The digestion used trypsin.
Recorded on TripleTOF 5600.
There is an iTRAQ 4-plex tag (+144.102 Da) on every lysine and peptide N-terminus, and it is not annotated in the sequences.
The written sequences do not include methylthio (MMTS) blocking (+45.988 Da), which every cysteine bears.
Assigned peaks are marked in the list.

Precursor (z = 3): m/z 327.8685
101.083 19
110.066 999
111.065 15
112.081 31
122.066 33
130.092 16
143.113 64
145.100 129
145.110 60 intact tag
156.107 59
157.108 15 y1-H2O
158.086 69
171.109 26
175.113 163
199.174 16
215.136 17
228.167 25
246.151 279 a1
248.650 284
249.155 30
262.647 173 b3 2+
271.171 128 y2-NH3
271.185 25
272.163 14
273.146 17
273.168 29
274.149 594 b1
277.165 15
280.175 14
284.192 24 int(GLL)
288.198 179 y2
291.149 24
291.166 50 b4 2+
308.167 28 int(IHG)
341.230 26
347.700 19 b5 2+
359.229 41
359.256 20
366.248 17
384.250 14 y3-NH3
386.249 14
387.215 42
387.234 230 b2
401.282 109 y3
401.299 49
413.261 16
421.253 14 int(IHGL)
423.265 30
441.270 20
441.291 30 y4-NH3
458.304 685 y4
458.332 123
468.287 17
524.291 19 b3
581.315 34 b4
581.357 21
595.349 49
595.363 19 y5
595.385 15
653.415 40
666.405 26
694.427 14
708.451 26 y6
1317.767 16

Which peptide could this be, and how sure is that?
EIHGLLR
ID confidence: 0.99

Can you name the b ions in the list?
b1, b2, b3, b4 and b5.

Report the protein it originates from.
Pyrophosphate--fructose 6-phosphate 1-phosphotransferase subunit alpha 1 (PFP-ALPHA1, Q9SYP2), residues 341 to 347 (other genes whose proteins hold it: 1).

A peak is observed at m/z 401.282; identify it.
m/z 401.282 = y3; the last 3 residues (LLR), charge 1+.

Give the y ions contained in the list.
y2, y3, y4, y5 and y6.